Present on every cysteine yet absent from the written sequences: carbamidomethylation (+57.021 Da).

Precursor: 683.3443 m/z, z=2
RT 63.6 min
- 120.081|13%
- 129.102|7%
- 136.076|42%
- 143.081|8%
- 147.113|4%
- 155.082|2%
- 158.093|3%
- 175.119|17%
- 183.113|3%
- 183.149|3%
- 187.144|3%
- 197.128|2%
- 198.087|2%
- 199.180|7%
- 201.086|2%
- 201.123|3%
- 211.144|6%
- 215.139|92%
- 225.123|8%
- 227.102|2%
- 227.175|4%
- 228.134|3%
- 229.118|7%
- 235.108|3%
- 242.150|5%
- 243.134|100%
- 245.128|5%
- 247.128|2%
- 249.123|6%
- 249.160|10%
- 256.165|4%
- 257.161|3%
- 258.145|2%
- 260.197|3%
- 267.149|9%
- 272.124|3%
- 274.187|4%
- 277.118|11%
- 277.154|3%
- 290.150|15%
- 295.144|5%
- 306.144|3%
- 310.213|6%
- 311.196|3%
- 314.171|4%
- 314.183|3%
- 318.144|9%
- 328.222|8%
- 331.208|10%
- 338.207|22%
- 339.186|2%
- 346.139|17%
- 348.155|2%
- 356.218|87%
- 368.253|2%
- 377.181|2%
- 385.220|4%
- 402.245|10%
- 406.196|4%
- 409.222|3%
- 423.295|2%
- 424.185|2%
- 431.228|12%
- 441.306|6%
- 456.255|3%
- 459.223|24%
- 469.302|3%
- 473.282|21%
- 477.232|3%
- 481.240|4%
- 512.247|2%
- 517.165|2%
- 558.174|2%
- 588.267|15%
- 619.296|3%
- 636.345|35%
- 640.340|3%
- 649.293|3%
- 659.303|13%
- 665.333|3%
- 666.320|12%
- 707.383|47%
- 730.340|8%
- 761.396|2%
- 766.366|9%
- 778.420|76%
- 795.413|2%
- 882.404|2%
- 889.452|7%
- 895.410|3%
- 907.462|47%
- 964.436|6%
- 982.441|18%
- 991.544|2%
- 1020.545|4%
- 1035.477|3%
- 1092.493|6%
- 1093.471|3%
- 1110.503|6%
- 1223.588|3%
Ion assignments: 136.076 immonium Y, 143.081 internal AA, 155.082 a2, 158.093 y1-NH3, 175.119 y1, 201.086 internal EA, 215.139 internal LE-CO, 225.123 internal LE-H2O, 228.134 internal AGV, 235.108 internal AY, 243.134 internal LE, 249.160 internal YL-CO, 257.161 y2-NH3, 272.124 internal EAA, 274.187 y2, 277.154 internal YL, 306.144 internal AAY, 314.171 internal LEA, 314.183 y3-NH3, 318.144 a3, 331.208 y3, 346.139 b3, 377.181 internal AAYA, 385.220 y4-NH3, 402.245 y4, 406.196 internal YLE, 431.228 a4, 456.255 y5-NH3, 459.223 b4, 473.282 y5, 477.232 internal AYLE, 588.267 b5, 636.345 y6, 659.303 b6, 707.383 y7, 730.340 b7, 761.396 y8-NH3, 778.420 y8, 889.452 y9-H2O, 907.462 y9, 964.436 b9, 1020.545 y10, 1035.477 b10, 1092.493 b11
Leading candidate: (pyro)-QAYLEAAYAAGVR
How sure: almost certain
Modifications: cyclisation to pyroglutamate on the N-terminus; Calculated mass: 1364.6725 Da; Matched intensity: 66%; Bonds covered: 10 of 12; Species: Homo sapiens; Residues the ladder does not order: Q1-Y3

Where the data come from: Material from Homo sapiens was analysed. Sample details: clinical group: histologically normal; time: adult; material: CD4+ T cells; extract: basic reversed-phase peptide fractionation; method: basic reversed-phase fractionation, LTQ Orbitrap Elite; fraction: 08. The peptides come from proteins digested with trypsin. Fragmented using HCD.